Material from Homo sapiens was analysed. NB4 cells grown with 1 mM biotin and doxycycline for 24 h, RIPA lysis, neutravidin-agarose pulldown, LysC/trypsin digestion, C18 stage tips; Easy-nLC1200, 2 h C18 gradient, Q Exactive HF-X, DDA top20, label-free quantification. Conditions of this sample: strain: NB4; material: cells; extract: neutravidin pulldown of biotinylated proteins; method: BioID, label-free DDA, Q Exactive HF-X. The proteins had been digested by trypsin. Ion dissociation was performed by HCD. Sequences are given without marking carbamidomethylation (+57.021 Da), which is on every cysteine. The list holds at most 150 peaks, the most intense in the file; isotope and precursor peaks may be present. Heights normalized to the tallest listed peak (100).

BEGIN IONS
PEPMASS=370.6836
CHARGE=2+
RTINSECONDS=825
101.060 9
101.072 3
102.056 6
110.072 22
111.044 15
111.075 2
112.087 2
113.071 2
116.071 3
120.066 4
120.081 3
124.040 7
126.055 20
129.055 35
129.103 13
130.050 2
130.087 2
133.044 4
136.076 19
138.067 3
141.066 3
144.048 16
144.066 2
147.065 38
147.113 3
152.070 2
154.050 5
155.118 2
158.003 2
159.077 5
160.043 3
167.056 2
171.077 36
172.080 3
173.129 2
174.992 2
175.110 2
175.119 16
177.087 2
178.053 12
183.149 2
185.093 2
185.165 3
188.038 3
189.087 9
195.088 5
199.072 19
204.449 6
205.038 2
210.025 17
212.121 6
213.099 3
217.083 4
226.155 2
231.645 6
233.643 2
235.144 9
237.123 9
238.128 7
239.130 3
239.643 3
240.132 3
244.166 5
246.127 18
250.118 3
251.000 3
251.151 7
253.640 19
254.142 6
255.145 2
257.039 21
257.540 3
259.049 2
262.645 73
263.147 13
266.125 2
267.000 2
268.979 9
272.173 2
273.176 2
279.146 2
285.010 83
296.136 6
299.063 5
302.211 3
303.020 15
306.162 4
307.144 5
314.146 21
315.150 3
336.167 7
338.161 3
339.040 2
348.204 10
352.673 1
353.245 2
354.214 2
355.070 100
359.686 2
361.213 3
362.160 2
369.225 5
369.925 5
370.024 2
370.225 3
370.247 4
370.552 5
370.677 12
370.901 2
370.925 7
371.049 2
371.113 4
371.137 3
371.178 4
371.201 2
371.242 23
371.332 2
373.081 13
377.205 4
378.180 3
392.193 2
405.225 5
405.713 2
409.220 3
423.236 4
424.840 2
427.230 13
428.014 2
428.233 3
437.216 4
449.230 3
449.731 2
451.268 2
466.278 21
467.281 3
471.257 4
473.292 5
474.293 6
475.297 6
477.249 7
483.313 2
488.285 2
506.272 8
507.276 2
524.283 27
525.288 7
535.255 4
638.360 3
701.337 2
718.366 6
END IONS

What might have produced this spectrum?
#1 ESPLHGT - high, 99%

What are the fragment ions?
y5++	262.645
y5+	524.283
imm. H	110.072
y3+	314.146
y5-H2O++	253.640
b2-H2O+	199.072
y5++ isotope	263.147
y4+	427.230
internal PLH	348.204
a2+	189.087
y5-H2O+	506.272
y5+ isotope	525.288
a1+	102.056
y3-H2O+	296.136
y5-H2O++ isotope	254.142
internal PLHG	405.225
y2-H2O+	159.077
b2+	217.083
y1+	120.066
y6++	306.162
y4-H2O+	409.220
y3+ isotope	315.150
y4+ isotope	428.233
y2+	177.087
imm. H isotope	111.075
y5-H2O+ isotope	507.276

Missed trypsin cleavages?
None.

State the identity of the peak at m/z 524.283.
m/z 524.283 is y5+: the last 5 residues (PLHGT), charge 1+.

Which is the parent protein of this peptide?
Avidin (AVD, P02701, Gallus gallus), residues 70 to 76.